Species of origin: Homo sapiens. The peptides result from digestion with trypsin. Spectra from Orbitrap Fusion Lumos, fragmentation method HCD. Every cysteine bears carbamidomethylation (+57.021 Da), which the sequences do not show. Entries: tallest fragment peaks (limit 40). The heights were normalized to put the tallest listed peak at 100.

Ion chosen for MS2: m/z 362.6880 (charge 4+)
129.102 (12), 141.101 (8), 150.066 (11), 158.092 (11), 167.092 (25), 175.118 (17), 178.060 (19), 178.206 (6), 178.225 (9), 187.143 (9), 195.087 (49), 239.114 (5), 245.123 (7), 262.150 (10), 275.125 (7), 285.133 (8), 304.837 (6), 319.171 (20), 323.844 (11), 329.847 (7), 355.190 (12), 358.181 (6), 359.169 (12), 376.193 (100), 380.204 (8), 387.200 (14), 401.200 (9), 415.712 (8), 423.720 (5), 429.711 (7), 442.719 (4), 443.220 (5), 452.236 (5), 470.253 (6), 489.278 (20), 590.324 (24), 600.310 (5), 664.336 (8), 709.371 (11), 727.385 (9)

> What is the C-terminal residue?
Arginine, symbol R.

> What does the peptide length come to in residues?
12 residues long.

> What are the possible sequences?
GHK(gg)FHHTIGGSR (very strong)

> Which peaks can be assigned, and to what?
175.12: y1
262.15: y2
319.17: y3
376.19: y4
489.28: y5
590.32: y6
727.39: y7
195.09: b2
429.71: b6^2+
358.18: b8^3+
158.09: y1-17
245.12: y2-17
359.17: y4-17
709.37: y7-18
355.19: y7-18^2+
423.72: y8-18^2+
167.09: a2
239.11: int. HT
275.13: int. HH
285.13: int. FH
380.20: int. HK(gg)

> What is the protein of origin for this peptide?
Large ribosomal subunit protein eL15 (RPL15, P61313), residues 177 to 188.

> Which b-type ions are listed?
b2, b6 and b8.